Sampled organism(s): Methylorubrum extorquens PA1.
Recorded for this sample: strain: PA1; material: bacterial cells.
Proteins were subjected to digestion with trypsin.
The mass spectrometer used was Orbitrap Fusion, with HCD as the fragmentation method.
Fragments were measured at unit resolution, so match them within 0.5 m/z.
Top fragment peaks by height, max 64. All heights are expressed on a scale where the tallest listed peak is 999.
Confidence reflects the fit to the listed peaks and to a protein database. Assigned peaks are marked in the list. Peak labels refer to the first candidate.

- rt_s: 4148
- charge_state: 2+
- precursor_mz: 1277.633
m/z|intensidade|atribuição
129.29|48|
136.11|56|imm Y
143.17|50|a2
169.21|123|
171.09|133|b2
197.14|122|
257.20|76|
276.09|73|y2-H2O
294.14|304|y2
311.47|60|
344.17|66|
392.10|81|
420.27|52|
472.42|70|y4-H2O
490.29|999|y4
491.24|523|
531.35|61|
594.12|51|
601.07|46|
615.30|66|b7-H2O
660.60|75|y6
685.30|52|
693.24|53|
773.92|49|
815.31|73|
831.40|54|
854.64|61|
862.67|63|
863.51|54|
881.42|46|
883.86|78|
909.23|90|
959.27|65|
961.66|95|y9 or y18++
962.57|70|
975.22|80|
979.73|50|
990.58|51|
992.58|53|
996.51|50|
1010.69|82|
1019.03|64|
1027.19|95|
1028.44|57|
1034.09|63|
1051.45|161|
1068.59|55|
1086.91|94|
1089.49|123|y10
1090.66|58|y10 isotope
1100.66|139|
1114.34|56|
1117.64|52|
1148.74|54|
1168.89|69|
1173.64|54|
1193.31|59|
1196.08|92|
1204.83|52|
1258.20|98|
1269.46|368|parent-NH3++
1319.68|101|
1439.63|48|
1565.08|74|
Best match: VAANYGGNDEAANAFKAETGIPVFK [0.90]
PTMs: none | Elemental formula: C114H172N30O37 | Cleavages seen: 5 of 24 | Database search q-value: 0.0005 | Neutral mass: 2553.251 Da | Stretches of unproven order: V1-A2, A3-F15, K16-T19, G20-I21, P22-V23, F24-K25